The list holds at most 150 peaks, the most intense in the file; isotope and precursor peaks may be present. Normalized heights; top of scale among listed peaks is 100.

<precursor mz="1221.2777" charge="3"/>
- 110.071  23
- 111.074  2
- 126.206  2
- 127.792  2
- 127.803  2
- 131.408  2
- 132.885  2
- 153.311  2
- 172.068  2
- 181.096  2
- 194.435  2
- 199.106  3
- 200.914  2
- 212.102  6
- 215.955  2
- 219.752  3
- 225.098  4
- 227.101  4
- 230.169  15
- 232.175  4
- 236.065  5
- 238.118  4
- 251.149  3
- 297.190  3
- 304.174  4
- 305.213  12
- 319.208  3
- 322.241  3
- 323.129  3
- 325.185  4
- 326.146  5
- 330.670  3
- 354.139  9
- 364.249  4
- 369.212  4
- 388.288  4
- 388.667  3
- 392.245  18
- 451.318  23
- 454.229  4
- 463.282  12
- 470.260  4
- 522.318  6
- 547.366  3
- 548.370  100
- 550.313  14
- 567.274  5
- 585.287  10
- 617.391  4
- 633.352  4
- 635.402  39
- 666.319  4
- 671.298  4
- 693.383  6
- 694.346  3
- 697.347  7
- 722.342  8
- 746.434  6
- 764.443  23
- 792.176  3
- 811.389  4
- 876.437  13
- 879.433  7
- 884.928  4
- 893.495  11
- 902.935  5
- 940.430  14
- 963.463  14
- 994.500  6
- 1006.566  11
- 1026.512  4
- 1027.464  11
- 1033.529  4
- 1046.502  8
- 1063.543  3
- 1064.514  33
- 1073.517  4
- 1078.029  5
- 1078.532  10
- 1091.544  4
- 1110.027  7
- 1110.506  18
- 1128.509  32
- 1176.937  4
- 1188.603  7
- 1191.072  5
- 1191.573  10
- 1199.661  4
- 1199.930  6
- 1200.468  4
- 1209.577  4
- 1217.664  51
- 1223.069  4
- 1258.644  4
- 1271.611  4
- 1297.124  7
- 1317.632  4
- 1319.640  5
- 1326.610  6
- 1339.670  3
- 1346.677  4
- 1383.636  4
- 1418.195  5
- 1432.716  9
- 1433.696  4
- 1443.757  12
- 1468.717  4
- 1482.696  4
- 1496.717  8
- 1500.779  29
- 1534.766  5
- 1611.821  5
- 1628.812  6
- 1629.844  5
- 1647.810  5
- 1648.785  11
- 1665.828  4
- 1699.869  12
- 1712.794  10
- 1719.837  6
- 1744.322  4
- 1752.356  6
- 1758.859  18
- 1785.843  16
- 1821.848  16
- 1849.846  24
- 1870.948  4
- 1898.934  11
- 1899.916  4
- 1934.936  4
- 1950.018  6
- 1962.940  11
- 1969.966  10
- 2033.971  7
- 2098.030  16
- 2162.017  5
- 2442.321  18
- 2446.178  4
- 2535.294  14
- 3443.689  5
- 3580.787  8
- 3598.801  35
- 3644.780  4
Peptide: (+304.21)-SASM(+15.99)NESTPTGITDHIAQGPEPNLEESPK(+304.21)
Confidence in the match: confident
Other contenders: none close
Mods: a TMTpro tag on the N-terminus, oxidation on M4 and a TMTpro tag on K29
Chemical formula: C142[13C]14H251N37[15N]4O57S
Error: +1.0 ppm
Matched intensity: 66%
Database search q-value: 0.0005
Protein match: OCIA domain-containing protein 1 (Ociad1, Q9CRD0)
Residues: 167-195
Specificity: one end was not made by the enzyme
Order taken from the database: P9-T10, T13-D14, P20-E21, L24-E25
Peaks accounted for: 110.071 is immonium H | 111.074 is immonium H M+1 | 181.096 is internal-TP-H2O | 199.106 is internal-TP | 212.102 is internal-PN | 227.101 is internal-PE | 251.149 is internal-HI | 305.213 is tag ion | 325.185 is internal-PNL | 354.139 is internal-TDH | 364.249 is a1 | 369.212 is internal-PTGI | 392.245 is b1 | 451.318 is y1 | 454.229 is internal-EPNL | 463.282 is b2 | 470.260 is internal-PTGIT | 522.318 is a3 | 548.370 is y2 | 550.313 is b3 | 585.287 is internal-PTGITD | 617.391 is y3-H2O | 633.352 is b4-CH4SO | 635.402 is y3 | 697.347 is b4 | 746.434 is y4-H2O | 764.443 is y4 | 811.389 is b5 | 876.437 is b6-CH4SO | 940.430 is b6 | 963.463 is b7-CH4SO | 1006.566 is y6 | 1027.464 is b7 | 1064.514 is b8-CH4SO | 1110.027 is b19++ | 1110.506 is b8-H2O | 1128.509 is b8 | 1199.661 is y8-H2O | 1199.930 is precursor-CH4SO+++ | 1217.664 is y8 | 1223.069 is b21++ | 1258.644 is y21-H2O++ | 1271.611 is b22++ | 1319.640 is b11-CH4SO | 1326.610 is b10 | 1383.636 is b11 | 1432.716 is b12-CH4SO | 1443.757 is y10 | 1468.717 is a12 | 1496.717 is b12 | 1500.779 is y11 | 1611.821 is y12-NH3 | 1648.785 is b14-CH4SO | 1699.869 is y13 | 1712.794 is b14 | 1785.843 is b15-CH4SO | 1821.848 is a15 | 1849.846 is b15 | 1898.934 is b16-CH4SO | 1934.936 is a16 | 1950.018 is y15 | 1962.940 is b16 | 1969.966 is b17-CH4SO | 2033.971 is b17 | 2098.030 is b18-CH4SO | 2162.017 is b18

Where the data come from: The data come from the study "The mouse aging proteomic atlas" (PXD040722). Source organism: Mus musculus. Sample details: strain: C57BL/6J; genotype: wild type; mixed in run: ages 6, 15, 24 and 30 months. The proteins were cleaved with trypsin. The instrument was Orbitrap Fusion Lumos.